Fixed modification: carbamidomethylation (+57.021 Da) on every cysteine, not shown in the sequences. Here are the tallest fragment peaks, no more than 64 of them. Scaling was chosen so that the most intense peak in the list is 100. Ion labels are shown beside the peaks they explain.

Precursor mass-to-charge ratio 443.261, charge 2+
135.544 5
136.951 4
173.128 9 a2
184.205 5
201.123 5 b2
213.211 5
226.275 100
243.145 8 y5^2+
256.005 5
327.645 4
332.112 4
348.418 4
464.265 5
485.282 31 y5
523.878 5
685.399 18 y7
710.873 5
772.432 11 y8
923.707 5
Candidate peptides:
#1 LSSLPAAAR, 0.90
Modifications: none | Molecular formula: C38H68N12O12 | Monoisotopic mass: 884.5080 Da | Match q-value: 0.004 | Organism: Chlamydomonas reinhardtii | Order not fixed by the main ion series: S3-L4, P5-R9

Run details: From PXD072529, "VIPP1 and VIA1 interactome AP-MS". Species listed for the study: Synechocystis sp. PCC 6803 and Chlamydomonas reinhardtii. The peptides result from digestion with trypsin. Fragmentation: HCD.